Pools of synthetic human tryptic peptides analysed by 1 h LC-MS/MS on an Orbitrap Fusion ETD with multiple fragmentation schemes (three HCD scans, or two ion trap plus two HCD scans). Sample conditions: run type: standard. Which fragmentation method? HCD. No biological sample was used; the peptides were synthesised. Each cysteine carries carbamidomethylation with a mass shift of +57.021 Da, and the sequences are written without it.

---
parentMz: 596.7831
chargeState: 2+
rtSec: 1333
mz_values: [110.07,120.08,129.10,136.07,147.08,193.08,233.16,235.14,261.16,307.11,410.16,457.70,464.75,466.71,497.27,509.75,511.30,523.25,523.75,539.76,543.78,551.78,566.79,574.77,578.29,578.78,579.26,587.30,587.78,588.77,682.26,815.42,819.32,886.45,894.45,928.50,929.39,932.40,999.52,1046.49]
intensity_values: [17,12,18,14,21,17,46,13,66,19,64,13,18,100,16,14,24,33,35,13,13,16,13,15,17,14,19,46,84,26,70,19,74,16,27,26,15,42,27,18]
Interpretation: FLLHSKCCQ
Probability correct: 99%
Formula: C51H81N15O14S2
Precursor mass error: -1.0 ppm
Matched intensity: 65%
Cleavages seen: 6 of 8
Fragment matches: 110.07 = H immonium; 120.08 = F immonium; 147.08 = y1; 233.16 = a2; 261.16 = b2; 307.11 = y2; 410.16 = y6^2+; 457.70 = y7-H2O^2+; 466.71 = y7^2+; 511.30 = b4; 523.25 = y8^2+; 523.75 = b8^2+; 587.78 = precursor-H2O^2+; 682.26 = y5; 819.32 = y6; 886.45 = b7; 932.40 = y7; 1046.49 = b8